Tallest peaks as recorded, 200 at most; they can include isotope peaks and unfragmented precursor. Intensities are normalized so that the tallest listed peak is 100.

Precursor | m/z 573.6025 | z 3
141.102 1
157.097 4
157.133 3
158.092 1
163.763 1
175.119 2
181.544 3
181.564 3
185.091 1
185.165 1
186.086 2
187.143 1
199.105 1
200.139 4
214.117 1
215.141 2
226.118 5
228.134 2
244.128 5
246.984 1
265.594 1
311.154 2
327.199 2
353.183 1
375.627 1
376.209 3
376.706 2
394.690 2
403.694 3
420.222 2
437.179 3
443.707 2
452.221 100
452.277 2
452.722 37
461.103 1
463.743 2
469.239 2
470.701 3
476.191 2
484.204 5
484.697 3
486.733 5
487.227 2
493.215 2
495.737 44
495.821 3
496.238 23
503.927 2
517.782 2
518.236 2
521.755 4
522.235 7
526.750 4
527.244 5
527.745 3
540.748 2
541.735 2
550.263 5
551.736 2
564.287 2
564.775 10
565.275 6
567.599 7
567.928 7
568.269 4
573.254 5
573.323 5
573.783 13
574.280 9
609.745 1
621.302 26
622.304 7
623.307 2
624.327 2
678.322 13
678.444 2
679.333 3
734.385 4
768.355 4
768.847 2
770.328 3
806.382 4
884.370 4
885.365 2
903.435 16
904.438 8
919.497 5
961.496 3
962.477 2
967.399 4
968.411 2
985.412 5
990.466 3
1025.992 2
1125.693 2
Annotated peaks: {"522.235": "y(4)+", "621.302": "y(5)+ +V", "311.154": "y(5)++", "734.385": "y(6)+ +I", "527.244": "b(4)+", "770.328": "b(7)+ +GDA", "884.370": "b(8)+ +N", "985.412": "b(9)+ +T", "493.215": "b(9)++", "967.399": "b(9)-H2O+", "484.204": "b(9)-H2O++", "484.697": "b(9)-NH3++", "540.748": "b(10)-H2O++", "567.599": "p-H2O+++", "567.928": "p-H2O+++ isotope", "622.304": "y(5)+ isotope", "623.307": "y(5)+ 2nd isotope", "885.365": "b(8)+ isotope", "968.411": "b(9)-H2O+ isotope"}
Plausible peptides:
- [Carbamidomethyl]-FNAHGDANTIVC[Carbamidomethyl]NTK | long shot, 25%
- FNAH[Carbamidomethyl]GDANTIVC[Carbamidomethyl]NTK | long shot, 5%
- another sequence or form | likely, 70%
Same sequence; the site is what is uncertain.
Precursor neutral mass: 1717.786 Da

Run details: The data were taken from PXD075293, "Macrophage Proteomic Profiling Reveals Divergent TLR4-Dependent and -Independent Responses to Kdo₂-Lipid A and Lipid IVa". The biological material was derived from Mus musculus. Immortalized mouse bone-marrow-derived macrophages were stimulated with hexa-acylated Kdo2-lipid A or tetra-acylated lipid IVa extracellularly, by transfection, or by Pam3CSK4 priming followed by transfection (non-canonical inflammasome stimulation), and profiled by label-free proteomics. These runs are a pilot comparing acyloxyacyl hydrolase (AOAH) knockout and wild-type macrophages under double stimulation with Kdo2-lipid A. The sample: strain: immortalized bone-marrow-derived macrophages (iBMDM); material: cells; genotype: wild type; treatment: Pam3CSK4 priming then transfected Kdo2-lipid A (double stimulation); time: 6 h priming then 24 h transfection. For digestion, trypsin was used. Fragmentation: HCD; instrument: LTQ Orbitrap Elite.